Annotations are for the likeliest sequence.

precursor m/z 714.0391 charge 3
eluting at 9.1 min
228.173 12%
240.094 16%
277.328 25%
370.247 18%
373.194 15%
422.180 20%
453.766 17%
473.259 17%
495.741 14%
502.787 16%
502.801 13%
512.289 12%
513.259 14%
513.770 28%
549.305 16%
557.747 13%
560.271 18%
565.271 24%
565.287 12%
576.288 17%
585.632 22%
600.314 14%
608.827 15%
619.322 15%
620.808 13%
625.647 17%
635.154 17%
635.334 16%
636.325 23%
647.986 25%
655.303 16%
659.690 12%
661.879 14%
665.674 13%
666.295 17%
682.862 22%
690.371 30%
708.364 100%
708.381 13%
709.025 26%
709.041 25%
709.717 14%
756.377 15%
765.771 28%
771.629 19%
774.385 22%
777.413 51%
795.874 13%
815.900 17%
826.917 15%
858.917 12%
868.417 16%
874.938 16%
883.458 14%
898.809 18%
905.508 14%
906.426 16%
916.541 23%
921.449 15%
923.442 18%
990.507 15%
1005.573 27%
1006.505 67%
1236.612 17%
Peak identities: {"y3-H2O": 370.247, "b9-H2O++": 495.741, "y9++": 502.787, "b5": 600.314, "y6": 690.371, "parent-NH3+++": 708.364, "b7-H2O": 756.377, "b7": 774.385, "y7": 777.413, "b16-NH3++": 868.417, "y8": 905.508, "b8": 921.449, "y18++": 1006.505}
Rank 1: KSQQQSSFSQVKSQSSQLK, fairly confident
Error: +1.6 ppm; Cleavages seen: 8 of 18; Observed mass: 2139.095 Da

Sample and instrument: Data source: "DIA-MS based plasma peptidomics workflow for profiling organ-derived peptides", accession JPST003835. organism=Mus musculus. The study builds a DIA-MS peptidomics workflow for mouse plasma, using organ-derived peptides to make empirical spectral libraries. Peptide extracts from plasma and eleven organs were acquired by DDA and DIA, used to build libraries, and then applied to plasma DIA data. Conditions of this sample: material: muscle; extract: endogenous peptide extract. Note that the peptides were measured with no protease digestion. The instrument was timsTOF HT.